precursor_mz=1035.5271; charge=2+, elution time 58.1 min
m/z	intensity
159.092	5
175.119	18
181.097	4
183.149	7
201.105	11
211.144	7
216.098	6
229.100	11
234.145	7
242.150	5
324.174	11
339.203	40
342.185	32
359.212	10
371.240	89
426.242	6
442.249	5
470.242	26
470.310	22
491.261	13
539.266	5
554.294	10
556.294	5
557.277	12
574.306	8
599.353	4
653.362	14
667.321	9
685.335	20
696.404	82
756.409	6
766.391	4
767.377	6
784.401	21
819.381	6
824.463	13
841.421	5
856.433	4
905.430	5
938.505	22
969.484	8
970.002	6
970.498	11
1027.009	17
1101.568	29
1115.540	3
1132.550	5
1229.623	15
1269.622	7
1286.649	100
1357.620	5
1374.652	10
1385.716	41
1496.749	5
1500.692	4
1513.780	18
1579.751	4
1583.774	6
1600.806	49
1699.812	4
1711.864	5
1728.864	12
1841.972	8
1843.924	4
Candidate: MPLQSQVGQYNQPEVPVR (0.99)
PTMs: none | Monoisotopic mass: 2069.0364 Da | Mass error: +1.6 ppm | Matched intensity: 90% | Backbone bonds with an ion: 16 of 17 | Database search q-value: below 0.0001 | Taxon: Mus musculus
What each peak is:
159.092	5	unassigned
175.119	18	y1
181.097	4	unassigned
183.149	7	int PL-CO
201.105	11	a2
211.144	7	int PL
216.098	6	int QS
229.100	11	b2
234.145	7	unassigned
242.150	5	int LQ
324.174	11	b3-H2O
339.203	40	int PLQ
342.185	32	b3
359.212	10	unassigned
371.240	89	y3
426.242	6	unassigned
442.249	5	a4
470.242	26	b4
470.310	22	y4
491.261	13	unassigned
539.266	5	b5-H2O
554.294	10	int PLQSQ
556.294	5	unassigned
557.277	12	b5
574.306	8	unassigned
599.353	4	y5
653.362	14	int PLQSQV
667.321	9	b6-H2O
685.335	20	b6
696.404	82	y6
756.409	6	a7
766.391	4	b7-H2O
767.377	6	b7-NH3
784.401	21	b7
819.381	6	unassigned
824.463	13	y7
841.421	5	b8
856.433	4	y15-NH3(2+)
905.430	5	unassigned
938.505	22	y8
969.484	8	b9
970.002	6	y17(2+)
970.498	11	y17(2+) M+1
1027.009	17	p-NH3(2+)
1101.568	29	y9
1115.540	3	unassigned
1132.550	5	b10
1229.623	15	y10
1269.622	7	y11-NH3
1286.649	100	y11
1357.620	5	b12-NH3
1374.652	10	b12
1385.716	41	y12
1496.749	5	y13-NH3
1500.692	4	unassigned
1513.780	18	y13
1579.751	4	unassigned
1583.774	6	y14-NH3
1600.806	49	y14
1699.812	4	b15
1711.864	5	unassigned
1728.864	12	y15
1841.972	8	unassigned
1843.924	4	unassigned

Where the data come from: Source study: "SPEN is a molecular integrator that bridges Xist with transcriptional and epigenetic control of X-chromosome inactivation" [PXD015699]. Derived from Mus musculus. Digestion: trypsin. Note that the data were acquired on Q Exactive HF-X with HCD fragmentation.